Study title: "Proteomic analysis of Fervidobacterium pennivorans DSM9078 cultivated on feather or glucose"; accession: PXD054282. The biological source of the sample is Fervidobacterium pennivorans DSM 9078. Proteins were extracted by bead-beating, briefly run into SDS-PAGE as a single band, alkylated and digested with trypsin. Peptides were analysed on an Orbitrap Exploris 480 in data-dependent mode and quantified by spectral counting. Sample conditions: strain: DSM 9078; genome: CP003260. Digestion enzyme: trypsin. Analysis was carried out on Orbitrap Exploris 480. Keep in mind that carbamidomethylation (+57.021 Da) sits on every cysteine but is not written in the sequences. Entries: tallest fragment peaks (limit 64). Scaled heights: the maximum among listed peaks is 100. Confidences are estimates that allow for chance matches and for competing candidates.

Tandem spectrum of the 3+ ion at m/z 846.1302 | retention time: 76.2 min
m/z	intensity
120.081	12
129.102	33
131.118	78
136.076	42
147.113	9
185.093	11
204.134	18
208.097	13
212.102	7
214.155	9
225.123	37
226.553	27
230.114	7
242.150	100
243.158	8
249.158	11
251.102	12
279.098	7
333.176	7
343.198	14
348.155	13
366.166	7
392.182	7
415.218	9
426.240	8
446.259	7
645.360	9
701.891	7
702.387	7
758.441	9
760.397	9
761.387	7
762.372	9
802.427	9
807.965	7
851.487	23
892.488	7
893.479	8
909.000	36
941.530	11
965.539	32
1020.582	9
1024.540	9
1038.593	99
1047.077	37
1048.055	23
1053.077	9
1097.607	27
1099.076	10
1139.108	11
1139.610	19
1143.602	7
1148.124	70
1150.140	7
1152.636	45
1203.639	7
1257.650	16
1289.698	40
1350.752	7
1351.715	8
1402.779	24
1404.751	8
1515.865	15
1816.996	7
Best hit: LQTTYIDSVILHNPPREILEGK
How sure: 0.99
PTMs: none; Elemental formula: C114H186N30O35; Monoisotopic mass: 2535.3697 Da; Explained intensity: 73%; Observed mass: 2535.369 Da
Peak identities:
129.102  y1-H2O
136.076  immonium Y
147.113  y1
204.134  y2
212.102  internal-NP
214.155  a2
225.123  b2-NH3
230.114  internal-QT
242.150  b2
333.176  y3
343.198  b3
348.155  internal-TTY-H2O
366.166  internal-TTY
392.182  internal-YID
415.218  internal-IDSV
426.240  b4-H2O
446.259  y4
645.360  y11^2
701.891  y12^2
702.387  b6-H2O
758.441  y13^2
807.965  y14^2
851.487  y15^2
909.000  y16^2
941.530  y8
965.539  y17^2
1020.582  y9-H2O
1038.593  y9
1047.077  y18^2
1097.607  y19^2
1139.108  y20-H2O^2
1139.610  y20-NH3^2
1148.124  y20^2
1152.636  y10
1203.639  y21-NH3^2
1289.698  y11
1402.779  y12
1515.865  y13
1816.996  y16